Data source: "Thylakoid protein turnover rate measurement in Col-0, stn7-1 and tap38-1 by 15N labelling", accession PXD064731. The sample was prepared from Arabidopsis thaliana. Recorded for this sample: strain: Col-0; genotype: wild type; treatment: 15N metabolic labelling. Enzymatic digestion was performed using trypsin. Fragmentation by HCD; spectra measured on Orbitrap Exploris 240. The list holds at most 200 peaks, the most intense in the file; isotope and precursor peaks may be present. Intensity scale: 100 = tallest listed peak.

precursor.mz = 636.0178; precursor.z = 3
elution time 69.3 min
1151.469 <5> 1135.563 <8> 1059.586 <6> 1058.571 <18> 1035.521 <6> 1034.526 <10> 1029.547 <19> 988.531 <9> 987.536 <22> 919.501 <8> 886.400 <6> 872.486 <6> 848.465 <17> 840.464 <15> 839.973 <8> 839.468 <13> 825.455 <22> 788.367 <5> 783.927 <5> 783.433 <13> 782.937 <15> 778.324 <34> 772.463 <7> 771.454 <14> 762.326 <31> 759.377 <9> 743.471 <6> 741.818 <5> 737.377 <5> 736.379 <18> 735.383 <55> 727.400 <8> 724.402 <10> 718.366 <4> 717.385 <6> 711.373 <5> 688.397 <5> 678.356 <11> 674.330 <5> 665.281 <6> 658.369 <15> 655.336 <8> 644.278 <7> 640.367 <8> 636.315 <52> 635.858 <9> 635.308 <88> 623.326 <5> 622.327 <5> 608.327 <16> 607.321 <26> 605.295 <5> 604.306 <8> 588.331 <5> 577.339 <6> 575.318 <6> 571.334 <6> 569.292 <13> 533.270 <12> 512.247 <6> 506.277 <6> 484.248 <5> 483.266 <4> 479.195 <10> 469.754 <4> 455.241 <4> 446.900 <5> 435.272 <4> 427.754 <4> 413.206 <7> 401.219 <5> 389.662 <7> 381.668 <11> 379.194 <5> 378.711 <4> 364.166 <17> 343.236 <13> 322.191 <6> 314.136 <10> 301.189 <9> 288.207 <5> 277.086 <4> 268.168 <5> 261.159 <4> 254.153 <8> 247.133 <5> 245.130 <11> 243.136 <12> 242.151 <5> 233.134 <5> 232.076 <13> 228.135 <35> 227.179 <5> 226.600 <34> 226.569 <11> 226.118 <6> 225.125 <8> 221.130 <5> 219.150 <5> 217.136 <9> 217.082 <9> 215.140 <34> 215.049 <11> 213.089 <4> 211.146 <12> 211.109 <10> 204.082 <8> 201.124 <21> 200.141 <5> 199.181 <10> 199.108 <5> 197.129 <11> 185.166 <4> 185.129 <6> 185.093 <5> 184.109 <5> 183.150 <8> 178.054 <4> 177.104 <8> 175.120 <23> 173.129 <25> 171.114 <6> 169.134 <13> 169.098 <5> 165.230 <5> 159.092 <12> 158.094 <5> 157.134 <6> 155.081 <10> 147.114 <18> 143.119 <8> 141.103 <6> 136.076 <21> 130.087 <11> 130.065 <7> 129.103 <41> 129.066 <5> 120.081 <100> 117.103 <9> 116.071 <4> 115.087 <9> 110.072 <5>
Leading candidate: RPFVASITDALGNELFR
Conf.: high, 99%
PTMs: none
Formula: C86H136N24O25
Precursor mass error: +10.9 ppm
Intensity explained: 23%
Bonds covered: 11 of 16
Observed mass: 1905.032 Da
Order not shown by the fragments: R1-A5, N13-E14
Fragment assignments:
175.12: y1
322.19: y2
435.27: y3
678.36: y5
735.38: y6
848.47: y7
919.50: y8
1034.53: y9
1135.56: y10
571.33: b5
658.37: b6
771.45: b7
872.49: b8
987.54: b9
1058.57: b10
158.09: y1-NH3
718.37: y6-NH3
483.27: b4-NH3
640.37: b6-H2O
427.75: b8-H2O²⁺
242.15: internal ALG
120.08: imm. F
772.46: b7 isotope
988.53: b9 isotope
1035.52: y9 isotope
Probable second peptide in the scan: ELGFTFSFPVK, 2+, precursor 636.34. Ions: y1 147.11, b2 243.14, y3 343.24, y5 577.34, y6 724.40, y7 825.46, y9 1029.55